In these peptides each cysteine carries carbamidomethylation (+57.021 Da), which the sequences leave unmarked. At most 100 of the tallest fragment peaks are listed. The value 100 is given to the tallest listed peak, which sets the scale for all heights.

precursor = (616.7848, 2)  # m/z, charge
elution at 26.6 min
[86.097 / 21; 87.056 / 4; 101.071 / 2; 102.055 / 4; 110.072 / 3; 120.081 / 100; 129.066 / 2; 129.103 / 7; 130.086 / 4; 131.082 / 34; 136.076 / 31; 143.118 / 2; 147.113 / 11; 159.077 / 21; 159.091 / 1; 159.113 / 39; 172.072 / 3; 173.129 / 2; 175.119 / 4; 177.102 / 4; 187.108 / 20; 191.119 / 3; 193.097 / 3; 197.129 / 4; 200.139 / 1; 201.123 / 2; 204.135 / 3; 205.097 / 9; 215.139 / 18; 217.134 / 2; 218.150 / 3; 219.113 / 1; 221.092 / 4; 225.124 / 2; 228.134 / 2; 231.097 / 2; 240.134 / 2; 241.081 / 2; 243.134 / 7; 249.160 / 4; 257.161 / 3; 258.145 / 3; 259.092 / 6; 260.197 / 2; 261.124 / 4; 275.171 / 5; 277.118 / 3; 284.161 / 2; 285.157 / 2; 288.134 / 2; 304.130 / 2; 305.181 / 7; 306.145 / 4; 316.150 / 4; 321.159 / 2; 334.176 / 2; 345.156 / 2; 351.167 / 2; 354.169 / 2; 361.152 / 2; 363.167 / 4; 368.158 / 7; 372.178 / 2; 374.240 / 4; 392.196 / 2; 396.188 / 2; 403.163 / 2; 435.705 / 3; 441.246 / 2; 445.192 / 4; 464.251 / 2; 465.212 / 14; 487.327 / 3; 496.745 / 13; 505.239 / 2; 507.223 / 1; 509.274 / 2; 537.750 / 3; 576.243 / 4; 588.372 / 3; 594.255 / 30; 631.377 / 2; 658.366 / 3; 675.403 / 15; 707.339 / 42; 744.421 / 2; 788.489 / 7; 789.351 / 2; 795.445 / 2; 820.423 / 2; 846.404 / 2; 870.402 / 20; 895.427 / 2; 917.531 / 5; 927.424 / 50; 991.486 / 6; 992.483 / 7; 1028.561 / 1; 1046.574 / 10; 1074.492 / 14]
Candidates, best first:
1. SAFGYLECSAK | 99%
Modifications: only the fixed ones | Chemical formula: C54H81N13O18S | Precursor error: +0.6 ppm | Cleavages seen: 9 of 10 | Neutral mass: 1231.555 Da | Order taken from the database: S1-A2
Peak assignments:
ion	m/z
immonium F	120.081
y8	927.424
y6	707.339
a2	131.082
immonium Y	136.076
y5	594.255
b2	159.077
immonium L/I	86.097
y7	870.402
int(LE-CO)	215.139
y9	1074.492
y4	465.212
y1	147.113
int(FG)	205.097
int(LE)	243.134
y3	305.181
y1-H2O	129.103
int(FGY)	368.158
y1-NH3	130.086
b4	363.167
int(FG-CO)	177.102
b3	306.145
y5-H2O	576.243
immonium E	102.055
int(GY)	221.092
y2	218.150
y7++	435.705
int(AF-CO)	191.119
y9++	537.750
int(GY-CO)	193.097
b3-H2O	288.134
int(LE-H2O)	225.124
y2-NH3	201.123
b4-H2O	345.156
int(GYL)	334.176
int(LEC)	403.163
y2-H2O	200.139
int(AF)	219.113

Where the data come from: Source organism: Homo sapiens. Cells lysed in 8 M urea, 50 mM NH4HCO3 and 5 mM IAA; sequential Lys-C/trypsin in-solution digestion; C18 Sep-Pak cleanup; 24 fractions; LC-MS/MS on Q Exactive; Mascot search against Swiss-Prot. The experiment used HCD for fragmentation.